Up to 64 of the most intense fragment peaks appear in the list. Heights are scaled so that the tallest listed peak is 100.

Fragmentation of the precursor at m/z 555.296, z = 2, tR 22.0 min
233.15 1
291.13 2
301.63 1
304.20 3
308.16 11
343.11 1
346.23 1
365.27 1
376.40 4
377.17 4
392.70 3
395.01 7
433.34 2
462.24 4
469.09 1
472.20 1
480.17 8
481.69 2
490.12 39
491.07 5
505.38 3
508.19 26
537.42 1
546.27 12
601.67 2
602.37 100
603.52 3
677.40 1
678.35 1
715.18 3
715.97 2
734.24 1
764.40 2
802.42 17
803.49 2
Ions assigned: y(1) +K[TMT6plex] at 376.40, y(2) +E at 505.38, y(3) +P at 602.37, y(5) +SL at 802.42, b(2) +FC[Carbamidomethyl] at 308.16, b(3) +S at 395.01, b(4) +L at 508.19, b(4)-H2O at 490.12, a(4) at 480.17, p-H2O++ at 546.27, b(4)-H2O M+1 at 491.07, y(3) M+1 at 603.52, y(5) M+1 at 803.49
Match: FC[Carbamidomethyl]SLPEK[TMT6plex]
Estimated confidence: almost certain
Modified residues: carbamidomethylation on C2 and a TMT 6/10/11-plex tag on K7 | Chemical formula: C47[13C]4H81N10[15N]O14S | Monoisotopic mass: 1108.5790 Da | Share of listed intensity explained: 85% | Bond coverage: 5 of 6 | Measured neutral mass: 1108.577 Da | Order taken from the database: F1-C2

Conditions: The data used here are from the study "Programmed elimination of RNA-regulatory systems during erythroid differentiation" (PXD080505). Organisms in this study: Homo sapiens and Mus musculus. Conditions of this sample: material: sorted blood reticulocytes; method: TMT multiplexed, SPS-MS3 with FAIMS; fraction: BPRP fraction 12. Digestion was done with trypsin. MS/MS fragmentation: CID. Fragments were measured at unit resolution, so match them within 0.5 m/z.